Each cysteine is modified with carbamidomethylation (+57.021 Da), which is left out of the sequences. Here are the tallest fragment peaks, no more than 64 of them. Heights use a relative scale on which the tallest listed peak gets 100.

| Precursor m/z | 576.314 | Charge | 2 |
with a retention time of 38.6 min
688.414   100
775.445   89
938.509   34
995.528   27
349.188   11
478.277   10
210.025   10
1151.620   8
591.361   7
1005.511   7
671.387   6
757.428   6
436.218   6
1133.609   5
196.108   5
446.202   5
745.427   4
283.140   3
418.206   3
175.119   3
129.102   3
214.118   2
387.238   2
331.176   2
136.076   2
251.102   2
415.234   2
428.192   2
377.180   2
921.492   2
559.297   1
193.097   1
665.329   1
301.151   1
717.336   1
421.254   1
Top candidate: unknown
Observed mass: 1150.613 Da

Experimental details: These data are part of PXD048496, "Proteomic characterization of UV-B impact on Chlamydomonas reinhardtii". Origin (species): Chlamydomonas reinhardtii. Conditions of this sample: material: cells, membrane-enriched pellet; treatment: UV-B; time: 16 h; medium: High Salt Medium. The enzyme used for digestion was trypsin. Which instrument? Q Exactive HF.